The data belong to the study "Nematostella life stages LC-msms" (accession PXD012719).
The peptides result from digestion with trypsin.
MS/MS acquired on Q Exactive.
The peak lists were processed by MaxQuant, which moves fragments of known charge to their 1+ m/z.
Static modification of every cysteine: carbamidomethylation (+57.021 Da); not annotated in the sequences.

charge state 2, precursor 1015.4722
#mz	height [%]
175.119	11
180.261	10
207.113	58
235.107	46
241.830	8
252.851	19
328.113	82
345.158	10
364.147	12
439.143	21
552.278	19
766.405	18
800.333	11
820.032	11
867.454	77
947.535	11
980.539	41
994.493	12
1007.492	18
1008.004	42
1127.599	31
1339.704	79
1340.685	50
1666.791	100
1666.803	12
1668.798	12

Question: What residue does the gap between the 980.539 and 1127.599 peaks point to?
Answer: With a residue mass of 147.068, phenylalanine (F) matches the gap of 147.060.

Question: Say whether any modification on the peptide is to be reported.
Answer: None to report.

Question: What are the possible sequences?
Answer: SFEPDDPDFLTTLEFTR, 0.99

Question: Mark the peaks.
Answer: y1 175.119 | a2 207.113 | b2 235.107 | internal PDD 328.113 | b3 364.147 | y4 552.278 | y6 766.405 | y7 867.454 | y8 980.539 | y9 1127.599 | y11 1339.704 | y14 1666.791

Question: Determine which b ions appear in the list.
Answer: b2 and b3.

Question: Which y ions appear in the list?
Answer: y1, y4, y6, y7, y8, y9, y11 and y14.

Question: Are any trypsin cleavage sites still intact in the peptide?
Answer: It has none.

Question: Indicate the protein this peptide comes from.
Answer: Steroid 21-hydroxylase (NEMVEDRAFT_v1g206900, A7S507), residues 185 to 201.